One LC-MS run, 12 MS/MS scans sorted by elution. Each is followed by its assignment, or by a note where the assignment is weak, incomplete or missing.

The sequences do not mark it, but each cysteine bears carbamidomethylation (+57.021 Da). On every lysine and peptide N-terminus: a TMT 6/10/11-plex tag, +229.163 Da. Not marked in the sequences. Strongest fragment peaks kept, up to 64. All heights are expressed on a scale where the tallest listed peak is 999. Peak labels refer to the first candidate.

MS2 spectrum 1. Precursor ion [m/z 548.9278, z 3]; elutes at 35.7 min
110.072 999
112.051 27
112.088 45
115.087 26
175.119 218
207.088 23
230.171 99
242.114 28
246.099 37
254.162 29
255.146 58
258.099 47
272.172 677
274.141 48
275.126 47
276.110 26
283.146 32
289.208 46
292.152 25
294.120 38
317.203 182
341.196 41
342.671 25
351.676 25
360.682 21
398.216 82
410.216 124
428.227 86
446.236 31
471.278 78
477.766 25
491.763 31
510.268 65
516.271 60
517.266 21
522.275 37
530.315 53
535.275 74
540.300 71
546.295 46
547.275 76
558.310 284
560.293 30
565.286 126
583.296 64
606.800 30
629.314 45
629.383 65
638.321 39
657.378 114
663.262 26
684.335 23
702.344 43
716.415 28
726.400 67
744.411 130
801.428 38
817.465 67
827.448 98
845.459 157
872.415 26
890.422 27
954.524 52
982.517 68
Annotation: 175.119 is y1; 272.172 is y2; 663.262 is y5; 317.203 is b1; 471.278 is b3; 558.310 is b4; 657.378 is b5; 744.411 is b6; 845.459 is b7; 982.517 is b8; 491.763 is b8^2; 560.293 is b9^2; 254.162 is y2-H2O; 255.146 is y2-NH3; 341.196 is y3-H3PO4; 428.227 is y4-H3PO4; 565.286 is y5-H3PO4; 283.146 is y5-H3PO4^2; 702.344 is y6-H3PO4; 351.676 is y6-H3PO4^2; 890.422 is y8-H3PO4; 540.300 is b4-H2O; 726.400 is b6-H2O; 827.448 is b7-H2O; 638.321 is b11-H3PO4^2; 289.208 is a1; 530.315 is a4; 629.383 is a5; 716.415 is a6; 817.465 is a7; 954.524 is a8; 516.271 is parent-H3PO4^3; 242.114 is PGS internal; 274.141 is SVS internal; 275.126 is HH internal; 110.072 is Imm-H; 112.088 is Imm-R-NH3; 230.171 is whole tag
Proposed sequence: SPGSVSTHHSS(ph)PR
Conf.: very strong
Alternative assignments: none

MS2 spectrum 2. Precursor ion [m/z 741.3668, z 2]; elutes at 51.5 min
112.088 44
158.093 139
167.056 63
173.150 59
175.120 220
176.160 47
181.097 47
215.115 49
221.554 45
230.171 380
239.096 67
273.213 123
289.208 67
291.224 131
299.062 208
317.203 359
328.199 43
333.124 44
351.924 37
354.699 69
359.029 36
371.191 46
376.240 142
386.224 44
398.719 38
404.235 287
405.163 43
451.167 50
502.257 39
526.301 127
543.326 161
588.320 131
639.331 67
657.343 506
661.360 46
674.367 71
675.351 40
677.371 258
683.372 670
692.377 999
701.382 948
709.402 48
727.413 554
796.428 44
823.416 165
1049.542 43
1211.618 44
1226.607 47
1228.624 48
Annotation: 175.120 is y1; 543.326 is y5; 727.413 is y7; 317.203 is b1; 404.235 is b2; 588.320 is b4; 158.093 is y1-NH3; 215.115 is y2-NH3; 328.199 is y3-NH3; 526.301 is y5-NH3; 709.402 is y7-H2O; 796.428 is y8-H3PO4; 398.719 is y8-H3PO4^2; 386.224 is b2-H2O; 657.343 is b5-H3PO4; 289.208 is a1; 376.240 is a2; 692.377 is parent-H3PO4^2; 112.088 is Imm-R-NH3; 230.171 is whole tag
Proposed sequence: SSPSS(ph)PSPTLGR
Conf.: strong
Alternative assignments: SSPSSPS(ph)PTLGR (very weak)
Positional isomers that this scan does not fully resolve.

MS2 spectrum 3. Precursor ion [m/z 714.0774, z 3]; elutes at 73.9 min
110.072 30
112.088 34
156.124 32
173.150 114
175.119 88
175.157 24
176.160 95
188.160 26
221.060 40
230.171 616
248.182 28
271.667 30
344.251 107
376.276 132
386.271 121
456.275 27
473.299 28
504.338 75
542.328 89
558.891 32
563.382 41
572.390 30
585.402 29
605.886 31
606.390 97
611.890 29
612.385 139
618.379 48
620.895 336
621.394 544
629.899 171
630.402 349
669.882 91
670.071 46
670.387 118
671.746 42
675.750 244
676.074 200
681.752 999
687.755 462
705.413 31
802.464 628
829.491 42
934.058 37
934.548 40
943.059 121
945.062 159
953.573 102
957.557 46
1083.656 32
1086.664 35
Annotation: 376.276 is y1; 504.338 is y2; 618.379 is y3; 705.413 is y4; 802.464 is y5; 386.271 is b1; 473.299 is b2; 669.882 is b7^2; 456.275 is b2-NH3; 542.328 is b3-H3PO4; 271.667 is b3-H3PO4^2; 563.382 is b6-H3PO4^2; 620.895 is b7-H3PO4^2; 112.088 is Imm-R-NH3; 230.171 is whole tag; 670.387 is b7^2 13C
Proposed sequence: RSS(ph)IIKDPSNQK
Conf.: strong
Alternative assignments: RS(ph)SIIKDPSNQK (very weak)
Positional isomers that this scan does not fully resolve.

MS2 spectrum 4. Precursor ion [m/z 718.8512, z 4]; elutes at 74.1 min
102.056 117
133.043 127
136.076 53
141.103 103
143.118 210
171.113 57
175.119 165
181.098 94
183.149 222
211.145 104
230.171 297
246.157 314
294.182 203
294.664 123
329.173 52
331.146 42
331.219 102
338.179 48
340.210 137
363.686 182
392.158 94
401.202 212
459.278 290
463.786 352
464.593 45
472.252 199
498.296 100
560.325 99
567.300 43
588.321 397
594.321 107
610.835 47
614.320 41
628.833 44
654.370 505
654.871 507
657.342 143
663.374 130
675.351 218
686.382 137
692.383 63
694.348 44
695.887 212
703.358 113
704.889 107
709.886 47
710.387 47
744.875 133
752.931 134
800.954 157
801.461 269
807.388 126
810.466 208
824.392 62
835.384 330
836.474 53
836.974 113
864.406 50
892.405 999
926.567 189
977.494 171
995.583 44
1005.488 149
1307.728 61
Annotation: 175.119 is y1; 246.157 is y2; 472.252 is y4; 926.567 is y6; 463.786 is y6^2; 703.358 is y10^2; 331.219 is b1; 459.278 is b2; 588.321 is b3; 675.351 is b4; 835.384 is b5; 892.405 is b6; 1005.488 is b7; 995.583 is y7-H3PO4; 498.296 is y7-H3PO4^2; 1307.728 is y10-H3PO4; 654.370 is y10-H3PO4^2; 744.875 is y11-H3PO4^2; 657.342 is b4-H2O; 560.325 is a3; 807.388 is a5; 864.406 is a6; 977.494 is a7; 143.118 is GI-CO internal; 171.113 is GI internal; 183.149 is PL-CO internal; 211.145 is PL internal; 331.146 is CGI internal; 392.158 is PLT(ph) internal; 102.056 is Imm-E; 133.043 is Imm-C(cam); 230.171 is whole tag; 654.871 is y10-H3PO4^2 13C
Proposed sequence: TQESCGIAPLT(ph)PSQS(ph)PKPEAR
Conf.: very strong
Alternative assignments: none

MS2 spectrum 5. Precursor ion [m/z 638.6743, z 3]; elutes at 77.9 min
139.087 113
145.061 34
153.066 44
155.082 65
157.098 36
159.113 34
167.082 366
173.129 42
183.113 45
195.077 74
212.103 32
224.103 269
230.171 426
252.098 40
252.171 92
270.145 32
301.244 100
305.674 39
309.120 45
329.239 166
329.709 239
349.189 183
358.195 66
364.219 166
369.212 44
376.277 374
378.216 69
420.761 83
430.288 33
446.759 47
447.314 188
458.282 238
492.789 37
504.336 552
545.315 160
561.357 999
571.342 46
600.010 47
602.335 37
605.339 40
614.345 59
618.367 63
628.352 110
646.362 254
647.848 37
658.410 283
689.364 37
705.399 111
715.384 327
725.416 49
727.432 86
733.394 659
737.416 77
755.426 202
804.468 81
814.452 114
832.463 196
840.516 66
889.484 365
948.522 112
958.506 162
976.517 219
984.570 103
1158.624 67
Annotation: 376.277 is y1; 447.314 is y2; 504.336 is y3; 561.357 is y4; 658.410 is y5; 329.709 is y5^2; 329.239 is b1; 458.282 is b2; 545.315 is b3; 646.362 is b4; 733.394 is b5; 832.463 is b6; 889.484 is b7; 976.517 is b8; 727.432 is y6-H3PO4; 364.219 is y6-H3PO4^2; 840.516 is y7-H3PO4; 420.761 is y7-H3PO4^2; 984.570 is y9-H3PO4; 492.789 is y9-H3PO4^2; 628.352 is b4-H2O; 715.384 is b5-H2O; 814.452 is b6-H2O; 958.506 is b8-H2O; 1158.624 is b10-H3PO4; 301.244 is a1; 430.288 is a2; 618.367 is a4; 705.399 is a5; 804.468 is a6; 948.522 is a8; 145.061 is GS internal; 155.082 is PG internal; 157.098 is VG internal; 212.103 is PGG internal; 230.171 is whole tag
Proposed sequence: VESTSVGSIS(ph)PGGAK
Conf.: very strong
Alternative assignments: none

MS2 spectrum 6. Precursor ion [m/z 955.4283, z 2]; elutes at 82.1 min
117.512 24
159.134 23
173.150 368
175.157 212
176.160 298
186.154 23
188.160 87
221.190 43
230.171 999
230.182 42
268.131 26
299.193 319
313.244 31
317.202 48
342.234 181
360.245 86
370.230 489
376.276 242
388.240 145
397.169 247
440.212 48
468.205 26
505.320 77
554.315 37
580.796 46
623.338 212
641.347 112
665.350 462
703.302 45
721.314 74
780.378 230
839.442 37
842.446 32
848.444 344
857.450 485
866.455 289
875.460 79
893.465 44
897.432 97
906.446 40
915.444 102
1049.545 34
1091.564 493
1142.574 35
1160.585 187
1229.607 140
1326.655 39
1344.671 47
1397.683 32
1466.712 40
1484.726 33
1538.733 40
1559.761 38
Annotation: 376.276 is y1; 505.320 is y2; 665.350 is y3; 780.378 is y4; 893.465 is y5; 1091.564 is y7; 397.169 is b1; 468.205 is b2; 1160.585 is y8-H3PO4; 580.796 is y8-H3PO4^2; 1344.671 is y10-H3PO4; 370.230 is b2-H3PO4; 554.315 is b4-H3PO4; 721.314 is b5-H3PO4; 440.212 is a2; 906.446 is parent-H3PO4^2; 230.171 is whole tag
Proposed sequence: S(ph)APSS(ph)PTLDCEK
Conf.: strong
Alternative assignments: none

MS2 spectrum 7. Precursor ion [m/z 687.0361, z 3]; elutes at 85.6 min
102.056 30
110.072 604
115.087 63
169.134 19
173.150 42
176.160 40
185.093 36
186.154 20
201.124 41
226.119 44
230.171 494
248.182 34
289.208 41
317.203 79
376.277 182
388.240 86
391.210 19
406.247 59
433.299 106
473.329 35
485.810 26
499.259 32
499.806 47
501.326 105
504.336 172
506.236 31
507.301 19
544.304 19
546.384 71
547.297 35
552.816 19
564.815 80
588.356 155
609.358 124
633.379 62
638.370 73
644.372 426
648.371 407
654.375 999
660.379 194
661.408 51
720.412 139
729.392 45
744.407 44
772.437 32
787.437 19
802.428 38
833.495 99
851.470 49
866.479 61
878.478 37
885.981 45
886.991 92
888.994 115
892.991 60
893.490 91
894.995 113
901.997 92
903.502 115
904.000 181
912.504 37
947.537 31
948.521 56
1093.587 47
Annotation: 376.277 is y1; 433.299 is y2; 504.336 is y3; 633.379 is y4; 720.412 is y5; 833.495 is y6; 948.521 is y7; 552.816 is y8^2; 609.358 is y9^2; 317.203 is b1; 388.240 is b2; 501.326 is b3; 588.356 is b4; 544.304 is y8-NH3^2; 787.437 is y13-H3PO4^2; 744.407 is b6-H3PO4; 507.301 is b8-H3PO4^2; 564.815 is b9-H3PO4^2; 729.392 is b12-H3PO4^2; 289.208 is a1; 473.329 is a3; 654.375 is parent-H3PO4^3; 102.056 is Imm-E; 230.171 is whole tag
Proposed sequence: SALSSS(ph)LRDLSEAGK
Conf.: weak
Alternative assignments: SALSS(ph)SLRDLSEAGK (very weak)
Positional isomers that this scan does not fully resolve.

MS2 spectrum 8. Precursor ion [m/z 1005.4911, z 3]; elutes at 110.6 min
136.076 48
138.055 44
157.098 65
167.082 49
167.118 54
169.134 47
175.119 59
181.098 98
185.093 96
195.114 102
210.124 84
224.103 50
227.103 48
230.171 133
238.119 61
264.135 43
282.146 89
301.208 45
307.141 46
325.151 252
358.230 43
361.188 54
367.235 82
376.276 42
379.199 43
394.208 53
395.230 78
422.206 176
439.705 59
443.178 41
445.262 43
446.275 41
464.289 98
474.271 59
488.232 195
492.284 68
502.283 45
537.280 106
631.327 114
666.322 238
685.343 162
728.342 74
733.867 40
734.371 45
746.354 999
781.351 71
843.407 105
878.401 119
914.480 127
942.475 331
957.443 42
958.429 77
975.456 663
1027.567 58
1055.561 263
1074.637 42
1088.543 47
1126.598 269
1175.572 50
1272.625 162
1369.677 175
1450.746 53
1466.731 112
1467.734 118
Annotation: 175.119 is y1; 537.280 is y5; 666.322 is y6; 781.351 is y7; 878.401 is y8; 439.705 is y8^2; 975.456 is y9; 488.232 is y9^2; 1088.543 is y10; 1175.572 is y11; 1272.625 is y12; 1369.677 is y13; 685.343 is y13^2; 1466.731 is y14; 733.867 is y14^2; 301.208 is b1; 358.230 is b2; 445.262 is b3; 502.283 is b4; 631.327 is b5; 746.354 is b6; 843.407 is b7; 942.475 is b8; 1055.561 is b9; 1126.598 is b10; 325.151 is y6-NH3^2; 957.443 is y9-H2O; 958.429 is y9-NH3; 728.342 is b6-H2O; 1450.746 is b14-H3PO4; 914.480 is a8; 1027.567 is a9; 157.098 is PS-CO internal; 167.082 is PS-H2O internal; 167.118 is PP-CO internal; 185.093 is PS internal; 195.114 is PP internal; 264.135 is PPS-H2O internal; 282.146 is PPS internal; 379.199 is PPPS internal; 395.230 is PPSI internal; 443.178 is PDET internal; 492.284 is PPPSI internal; 230.171 is whole tag; 734.371 is y14^2 13C; 1467.734 is y14 13C
Proposed sequence: AGSGEDPVLAPSGT(ph)PPPSIPPDETFGGR
Conf.: moderate
Alternative assignments: AGSGEDPVLAPS(ph)GTPPPSIPPDETFGGR (very weak)
Positional isomers that this scan does not fully resolve.

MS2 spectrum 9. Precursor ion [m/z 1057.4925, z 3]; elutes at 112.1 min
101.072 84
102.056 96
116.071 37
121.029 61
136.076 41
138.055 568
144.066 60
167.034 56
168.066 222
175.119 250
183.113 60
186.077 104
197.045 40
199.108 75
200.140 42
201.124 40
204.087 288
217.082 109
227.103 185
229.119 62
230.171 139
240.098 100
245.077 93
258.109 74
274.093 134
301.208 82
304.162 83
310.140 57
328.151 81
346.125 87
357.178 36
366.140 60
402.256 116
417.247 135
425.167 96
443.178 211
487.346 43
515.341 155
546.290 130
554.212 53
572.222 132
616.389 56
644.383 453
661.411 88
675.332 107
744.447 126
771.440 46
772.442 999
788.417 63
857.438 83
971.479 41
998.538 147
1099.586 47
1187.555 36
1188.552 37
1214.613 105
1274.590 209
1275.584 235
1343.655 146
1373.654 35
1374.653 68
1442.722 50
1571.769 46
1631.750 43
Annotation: 175.119 is y1; 304.162 is y2; 417.247 is y3; 546.290 is y4; 675.332 is y5; 788.417 is y6; 301.208 is b1; 402.256 is b2; 515.341 is b3; 644.383 is b4; 772.442 is b5; 998.538 is b7; 1099.586 is b8; 1214.613 is b9; 1343.655 is b10; 1442.722 is b11; 1571.769 is b12; 857.438 is y7-H3PO4; 971.479 is y8-H3PO4; 1187.555 is y10-H3PO4; 1274.590 is y11-H3PO4; 1373.654 is y12-H3PO4; 487.346 is a3; 616.389 is a4; 744.447 is a5; 199.108 is PE-CO internal; 201.124 is EV-CO internal; 217.082 is TD internal; 227.103 is PE internal; 229.119 is EV internal; 240.098 is EQ-H2O internal; 245.077 is DE internal; 258.109 is EQ internal; 310.140 is PET-H2O internal; 328.151 is PET internal; 346.125 is ETD internal; 357.178 is VEQ internal; 443.178 is PETD internal; 572.222 is PETDE internal; 101.072 is Imm-Q; 102.056 is Imm-E; 230.171 is whole tag; 1188.552 is y10-H3PO4 13C; 1275.584 is y11-H3PO4 13C
Proposed sequence: ATLEQPETDEVEQVSESNS(ph)IEELER
Conf.: very strong
Alternative assignments: none

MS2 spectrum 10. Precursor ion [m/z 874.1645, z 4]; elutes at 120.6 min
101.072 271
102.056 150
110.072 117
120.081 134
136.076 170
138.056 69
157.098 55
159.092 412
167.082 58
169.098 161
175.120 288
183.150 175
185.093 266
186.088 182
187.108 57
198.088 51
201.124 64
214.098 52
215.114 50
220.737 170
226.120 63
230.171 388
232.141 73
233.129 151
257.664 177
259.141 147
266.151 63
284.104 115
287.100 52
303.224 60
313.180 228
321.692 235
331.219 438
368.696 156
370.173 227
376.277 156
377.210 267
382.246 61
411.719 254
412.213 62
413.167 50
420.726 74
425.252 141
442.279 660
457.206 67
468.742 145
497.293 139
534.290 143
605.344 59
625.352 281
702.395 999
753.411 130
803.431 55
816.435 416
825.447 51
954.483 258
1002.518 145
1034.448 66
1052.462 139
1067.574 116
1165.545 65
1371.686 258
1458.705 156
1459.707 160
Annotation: 175.120 is y1; 232.141 is y2; 442.279 is y4; 605.344 is y5; 702.395 is y6; 816.435 is y7; 1002.518 is y8; 1371.686 is y12; 1458.705 is y13; 331.219 is b1; 1052.462 is b7; 1165.545 is b8; 215.114 is y2-NH3; 425.252 is y4-NH3; 497.293 is b3-H3PO4; 625.352 is b4-H3PO4; 753.411 is b5-H3PO4; 954.483 is b7-H3PO4; 1034.448 is b7-H2O; 1067.574 is b8-H3PO4; 303.224 is a1; 157.098 is SP-CO internal; 167.082 is SP-H2O internal; 169.098 is VS-H2O internal; 185.093 is SP internal; 186.088 is GQ internal; 187.108 is VS internal; 287.100 is DNG internal; 370.173 is PSGQ internal; 101.072 is Imm-Q; 102.056 is Imm-E; 136.076 is Imm-Y; 159.092 is Imm-W; 230.171 is whole tag; 1459.707 is y13 13C
Proposed sequence: TPS(ph)QQSNILDNGQEDVSPSGQWNPYPLGR
Conf.: very strong
Alternative assignments: none

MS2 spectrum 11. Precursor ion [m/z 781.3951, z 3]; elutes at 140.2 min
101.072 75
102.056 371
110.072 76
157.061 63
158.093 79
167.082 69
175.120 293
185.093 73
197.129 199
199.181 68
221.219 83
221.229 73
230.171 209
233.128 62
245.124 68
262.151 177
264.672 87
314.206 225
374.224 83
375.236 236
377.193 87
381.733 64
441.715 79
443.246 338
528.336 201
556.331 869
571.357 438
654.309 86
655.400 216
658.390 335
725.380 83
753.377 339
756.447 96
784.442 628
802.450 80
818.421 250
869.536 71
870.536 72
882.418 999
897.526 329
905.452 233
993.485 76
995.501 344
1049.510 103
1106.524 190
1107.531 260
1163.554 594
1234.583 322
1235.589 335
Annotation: 175.120 is y1; 262.151 is y2; 375.236 is y3; 571.357 is y5; 658.390 is y6; 818.421 is y7; 905.452 is y8; 1049.510 is y10; 1106.524 is y11; 1163.554 is y12; 1234.583 is y13; 374.224 is b2; 654.309 is b4; 753.377 is b5; 882.418 is b6; 995.501 is b7; 158.093 is y1-NH3; 245.124 is y2-NH3; 443.246 is b3-H3PO4; 556.331 is b4-H3PO4; 655.400 is b5-H3PO4; 784.442 is b6-H3PO4; 897.526 is b7-H3PO4; 725.380 is a5; 167.082 is SP-H2O internal; 185.093 is SP internal; 197.129 is PV internal; 102.056 is Imm-E; 230.171 is whole tag; 1107.531 is y11 13C; 1235.589 is y13 13C
Proposed sequence: SGS(ph)IVELLAGGGSSCSPVLSR
Conf.: very strong
Alternative assignments: none

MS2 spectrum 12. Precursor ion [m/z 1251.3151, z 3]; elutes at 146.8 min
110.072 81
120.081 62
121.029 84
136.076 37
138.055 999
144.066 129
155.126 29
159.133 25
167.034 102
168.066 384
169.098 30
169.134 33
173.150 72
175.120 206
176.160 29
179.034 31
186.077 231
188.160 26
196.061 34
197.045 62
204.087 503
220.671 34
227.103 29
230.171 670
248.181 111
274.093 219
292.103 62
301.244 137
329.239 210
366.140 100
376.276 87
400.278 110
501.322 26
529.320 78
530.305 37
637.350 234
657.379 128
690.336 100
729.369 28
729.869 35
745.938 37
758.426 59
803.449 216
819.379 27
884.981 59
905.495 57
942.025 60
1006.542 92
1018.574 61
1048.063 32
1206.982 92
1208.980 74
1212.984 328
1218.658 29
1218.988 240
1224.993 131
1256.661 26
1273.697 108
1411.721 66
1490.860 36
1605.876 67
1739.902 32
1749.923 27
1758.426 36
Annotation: 175.120 is y1; 530.305 is y5; 690.336 is y6; 819.379 is y7; 1273.697 is y9; 637.350 is y9^2; 329.239 is b1; 400.278 is b2; 529.320 is b3; 657.379 is b4; 758.426 is b5; 905.495 is b6; 1018.574 is b7; 1490.860 is b9; 745.938 is b9^2; 803.449 is b10^2; 884.981 is b11^2; 1256.661 is y9-NH3; 1048.063 is b14-NH3^2; 301.244 is a1; 501.322 is a3; 1218.658 is parent-H3PO4^3; 120.081 is Imm-F; 136.076 is Imm-Y; 230.171 is whole tag
Proposed sequence: VAEQTFIKDDYLETLSS(ph)PKECGLGQR
Conf.: strong
Alternative assignments: VAEQTFIKDDYLET(ph)LSSPKECGLGQR (very weak); VAEQTFIKDDYLETLS(ph)SPKECGLGQR (very weak)
Positional isomers that this scan does not fully resolve.

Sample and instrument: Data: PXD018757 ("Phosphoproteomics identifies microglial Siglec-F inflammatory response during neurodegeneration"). Origin (species): Mus musculus. Sample details: method: TMT labelled, phosphopeptide enrichment, LC-MS/MS. Digestion enzyme: trypsin. MS2 fragmentation method: HCD.